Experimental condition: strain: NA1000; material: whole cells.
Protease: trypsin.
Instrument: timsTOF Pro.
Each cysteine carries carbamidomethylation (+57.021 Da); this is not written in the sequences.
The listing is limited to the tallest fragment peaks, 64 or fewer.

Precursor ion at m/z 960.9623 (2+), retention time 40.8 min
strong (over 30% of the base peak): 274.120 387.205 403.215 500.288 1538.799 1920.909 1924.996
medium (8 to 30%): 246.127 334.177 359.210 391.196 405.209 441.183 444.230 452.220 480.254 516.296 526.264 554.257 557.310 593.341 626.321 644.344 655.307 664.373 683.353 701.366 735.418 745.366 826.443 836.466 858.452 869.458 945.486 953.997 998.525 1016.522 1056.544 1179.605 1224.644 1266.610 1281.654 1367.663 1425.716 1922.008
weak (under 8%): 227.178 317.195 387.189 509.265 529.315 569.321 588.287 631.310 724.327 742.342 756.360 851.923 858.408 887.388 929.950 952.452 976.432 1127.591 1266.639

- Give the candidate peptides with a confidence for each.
  - GYLGYTSYASLNDLPMR [99%]

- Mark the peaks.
  403.215 (y(3)), 516.296 (y(4)), 745.366 (y(6)), 858.452 (y(7)), 945.486 (y(8)), 1016.522 (y(9)), 1179.605 (y(10)), 1266.610 (y(11)), 1367.663 (y(12)), 334.177 (b(3)), 391.196 (b(4)), 554.257 (b(5)), 655.307 (b(6)), 742.342 (b(7)), 976.432 (b(9)), 998.525 (y(9)-18), 724.327 (b(7)-18), 887.388 (b(8)-18), 526.264 (a(5)), 952.452 (parent-17^2), 1920.909 (parent)

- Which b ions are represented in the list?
  b3, b4, b5, b6, b7 and b9.

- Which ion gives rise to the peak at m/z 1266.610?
  The signal at m/z 1266.610 is annotated y(11): the last 11 residues (SYASLNDLPMR), charge 1+.

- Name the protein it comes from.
  2OG-Fe(II) oxygenase-related protein (CCNA_02972, A0A0H3CBX2), residues 51 to 67.

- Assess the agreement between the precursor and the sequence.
  The deviation from the calculated m/z of 960.9617 is +0.7 ppm.